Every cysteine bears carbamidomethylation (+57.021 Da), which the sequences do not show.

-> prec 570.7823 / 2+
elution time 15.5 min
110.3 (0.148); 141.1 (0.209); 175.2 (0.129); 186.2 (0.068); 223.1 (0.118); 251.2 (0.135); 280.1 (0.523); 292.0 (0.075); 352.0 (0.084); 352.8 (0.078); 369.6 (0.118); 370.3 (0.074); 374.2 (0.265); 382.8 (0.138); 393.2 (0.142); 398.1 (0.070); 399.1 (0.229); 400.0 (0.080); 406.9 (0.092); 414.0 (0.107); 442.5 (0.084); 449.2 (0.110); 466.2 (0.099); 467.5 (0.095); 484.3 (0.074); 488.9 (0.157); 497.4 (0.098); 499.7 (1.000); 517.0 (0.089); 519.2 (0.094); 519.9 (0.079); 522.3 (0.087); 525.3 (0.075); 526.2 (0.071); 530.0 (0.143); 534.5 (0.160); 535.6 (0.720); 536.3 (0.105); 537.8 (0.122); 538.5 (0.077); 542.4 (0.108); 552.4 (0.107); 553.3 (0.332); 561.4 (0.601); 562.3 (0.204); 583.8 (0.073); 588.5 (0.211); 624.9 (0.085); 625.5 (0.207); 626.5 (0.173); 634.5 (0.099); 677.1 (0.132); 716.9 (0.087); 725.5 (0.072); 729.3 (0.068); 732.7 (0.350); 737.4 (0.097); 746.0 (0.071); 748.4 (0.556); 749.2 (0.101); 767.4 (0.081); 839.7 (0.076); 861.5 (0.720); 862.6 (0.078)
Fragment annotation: y1 = 175.2; b3 = 280.1; y3 = 374.2; b4 = 393.2; y8^2 = 499.7; a5 = 525.3; y9^2 = 535.6; b5 = 553.3; parent-H2O^2 = 561.4; y6 = 748.4; y6 M+1 = 749.2; b7 = 767.4; y7 = 861.5; y7 M+1 = 862.6
Possible identities:
- AAHLCVDAQR - very high
Modifications: only the fixed ones
Chemical formula: C46H77N17O15S
Intensity explained: 48%
Bonds covered: 7 of 9
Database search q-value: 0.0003
Observed mass: 1139.550 Da
Residues the ladder does not order: V6-D7, A8-Q9

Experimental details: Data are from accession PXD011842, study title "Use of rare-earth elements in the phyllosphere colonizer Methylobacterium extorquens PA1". Species of origin: Methylorubrum extorquens PA1. Experimental condition: strain: PA1; material: bacterial cells. Cleaved with trypsin. The measurements used Orbitrap Fusion as the mass spectrometer and HCD for fragmentation. Low-resolution MS/MS; allow 0.5 m/z on fragment masses.